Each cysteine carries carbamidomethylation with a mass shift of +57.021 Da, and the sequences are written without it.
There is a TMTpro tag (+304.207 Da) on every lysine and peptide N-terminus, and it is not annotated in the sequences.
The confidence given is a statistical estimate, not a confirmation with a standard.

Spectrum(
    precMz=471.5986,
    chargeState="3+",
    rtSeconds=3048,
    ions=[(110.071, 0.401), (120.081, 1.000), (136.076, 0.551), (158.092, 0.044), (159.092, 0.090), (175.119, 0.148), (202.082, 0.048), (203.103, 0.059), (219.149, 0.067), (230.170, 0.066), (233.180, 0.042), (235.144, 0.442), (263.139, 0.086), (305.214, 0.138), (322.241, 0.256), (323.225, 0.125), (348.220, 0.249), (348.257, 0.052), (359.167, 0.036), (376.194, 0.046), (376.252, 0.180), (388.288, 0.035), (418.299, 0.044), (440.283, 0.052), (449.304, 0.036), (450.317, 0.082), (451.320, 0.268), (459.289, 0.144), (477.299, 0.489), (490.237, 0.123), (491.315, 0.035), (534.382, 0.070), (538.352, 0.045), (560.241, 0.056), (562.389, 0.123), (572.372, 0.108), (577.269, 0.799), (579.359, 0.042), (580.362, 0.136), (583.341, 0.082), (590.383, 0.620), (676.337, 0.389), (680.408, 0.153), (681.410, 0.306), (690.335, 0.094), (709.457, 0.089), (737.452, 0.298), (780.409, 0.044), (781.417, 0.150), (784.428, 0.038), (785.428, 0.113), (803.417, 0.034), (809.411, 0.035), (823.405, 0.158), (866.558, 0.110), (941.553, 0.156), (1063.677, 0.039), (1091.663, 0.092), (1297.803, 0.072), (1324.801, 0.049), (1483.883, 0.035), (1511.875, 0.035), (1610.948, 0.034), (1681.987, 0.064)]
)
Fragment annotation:
120.081: F immonium
158.092: y1-NH3
175.119: y1
202.082: int(SN)
305.214: tag ion
348.257: a1
359.167: y3-NH3
376.194: y3
376.252: b1
449.304: a2
459.289: b2-H2O
477.299: b2
490.237: y4
560.241: y5-NH3
562.389: a3
572.372: b3-H2O
577.269: y5
590.383: b3
676.337: y6
709.457: a4
737.452: b4
823.405: y7
First choice: ATLFVSNNSR (prob. 99%)
PTMs: only the fixed ones
Cleavages seen: 8 of 9
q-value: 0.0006
Neutral mass: 1411.774 Da
Residues whose order the peaks leave open: N8-S9

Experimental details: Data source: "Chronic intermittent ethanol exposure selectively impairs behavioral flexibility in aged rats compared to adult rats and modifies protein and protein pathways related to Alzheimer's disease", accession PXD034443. Sample origin: Rattus norvegicus. Sample conditions: material: hippocampus; time: aged (70 weeks old at start); tmt mix: ethanol gavage and water gavage rats; fraction: 14. The digest was prepared with trypsin. Tandem mass spectra were obtained on Q Exactive HF.